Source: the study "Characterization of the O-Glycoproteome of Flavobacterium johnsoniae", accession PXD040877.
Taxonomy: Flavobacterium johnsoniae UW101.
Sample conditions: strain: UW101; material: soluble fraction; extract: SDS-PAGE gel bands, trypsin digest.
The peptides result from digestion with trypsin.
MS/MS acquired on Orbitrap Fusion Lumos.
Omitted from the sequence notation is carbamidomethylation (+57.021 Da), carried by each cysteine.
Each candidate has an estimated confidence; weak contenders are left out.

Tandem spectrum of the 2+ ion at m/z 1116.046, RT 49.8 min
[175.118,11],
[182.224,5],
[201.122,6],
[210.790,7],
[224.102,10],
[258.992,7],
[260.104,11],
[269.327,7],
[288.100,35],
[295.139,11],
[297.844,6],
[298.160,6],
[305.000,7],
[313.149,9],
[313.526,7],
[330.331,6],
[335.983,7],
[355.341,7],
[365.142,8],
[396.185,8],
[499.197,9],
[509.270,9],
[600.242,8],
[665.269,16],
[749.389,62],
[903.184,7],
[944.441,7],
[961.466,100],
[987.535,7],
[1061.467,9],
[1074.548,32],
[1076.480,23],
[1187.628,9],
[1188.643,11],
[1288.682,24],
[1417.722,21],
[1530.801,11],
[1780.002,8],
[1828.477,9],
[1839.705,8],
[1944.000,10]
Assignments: y(1) at 175.118 | a(2) at 260.104 | b(2) at 288.100 | int. PNT-H2O at 295.139 | int. PNT at 313.149 | b(4) at 499.197 | b(5) at 600.242 | y(6) at 749.389 | y(8)-NH3 at 944.441 | y(8) at 961.466 | y(9) at 1074.548 | y(10) at 1187.628 | y(11) at 1288.682 | y(12) at 1417.722 | y(13) at 1530.801 | y(17) at 1944.000
Peptide: (+42.01)-MNPNTTLETLIPDFQGIER
Confidence in the match: 90%
Competing matches: n/a
PTMs: acetylation on the N-terminus | Cleavages seen: 11 of 18 | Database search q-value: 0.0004 | Source protein: Lipoyl synthase (lipA, A5FNF9) | Residues: 133-151 | Protein's organism: Flavobacterium johnsoniae | Precursor neutral mass: 2230.077 Da